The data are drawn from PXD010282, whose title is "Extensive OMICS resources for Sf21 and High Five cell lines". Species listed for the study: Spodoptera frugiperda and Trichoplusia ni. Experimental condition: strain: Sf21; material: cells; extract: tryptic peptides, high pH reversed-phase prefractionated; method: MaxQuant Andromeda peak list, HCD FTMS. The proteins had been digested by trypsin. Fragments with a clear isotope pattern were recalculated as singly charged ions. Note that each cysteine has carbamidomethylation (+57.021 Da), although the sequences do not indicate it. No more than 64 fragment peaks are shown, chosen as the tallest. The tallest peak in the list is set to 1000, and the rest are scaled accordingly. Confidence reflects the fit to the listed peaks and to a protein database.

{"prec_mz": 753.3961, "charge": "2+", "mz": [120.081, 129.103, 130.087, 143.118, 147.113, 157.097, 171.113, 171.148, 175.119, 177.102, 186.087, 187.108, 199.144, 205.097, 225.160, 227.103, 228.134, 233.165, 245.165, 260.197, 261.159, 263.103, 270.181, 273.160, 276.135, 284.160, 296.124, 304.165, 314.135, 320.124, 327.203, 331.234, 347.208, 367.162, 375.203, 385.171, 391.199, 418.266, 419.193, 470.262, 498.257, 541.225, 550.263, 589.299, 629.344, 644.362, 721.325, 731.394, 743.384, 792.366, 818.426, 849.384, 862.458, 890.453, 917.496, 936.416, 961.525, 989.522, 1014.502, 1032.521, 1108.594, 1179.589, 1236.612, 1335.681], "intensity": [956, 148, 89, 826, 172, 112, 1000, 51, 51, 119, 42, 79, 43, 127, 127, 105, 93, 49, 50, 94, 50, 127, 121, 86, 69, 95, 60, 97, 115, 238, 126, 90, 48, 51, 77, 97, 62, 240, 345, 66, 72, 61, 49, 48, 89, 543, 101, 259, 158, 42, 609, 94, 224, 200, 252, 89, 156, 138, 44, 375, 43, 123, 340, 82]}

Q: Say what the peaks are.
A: 147.11 y1 +K; 260.20 y2 +L; 331.23 y3 +A; 418.27 y4 +S; 644.36 y6 +PE; 731.39 y7 +S; 818.43 y8 +S; 917.50 y9 +V; 1032.52 y10 +D; 1179.59 y11 +F; 1236.61 y12 +G; 1335.68 y13 +V; 171.11 b2 +AV; 270.18 b3 +V; 327.20 b4 +G; 589.30 b6 +FD; 129.10 y1-H2O; 130.09 y1-NH3; 1014.50 y10-H2O; 143.12 a2; 157.10 internal VG; 171.15 internal VV-CO; 177.10 internal GF-CO; 187.11 internal VS; 199.14 internal VV; 205.10 internal GF; 227.10 internal PE; 263.10 internal FD; 296.12 internal SPE-H2O; 304.17 internal VGF; 314.14 internal SPE; 320.12 internal GFD; 385.17 internal PESA; 419.19 internal VGFD; 498.26 internal PESAL; 120.08 imm(F)

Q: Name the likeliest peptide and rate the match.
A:
1. AVVGFDVSSPESALK (0.99)

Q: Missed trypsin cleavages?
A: There are none.

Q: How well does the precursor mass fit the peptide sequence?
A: Error +0.2 ppm vs. calculated m/z 753.3959.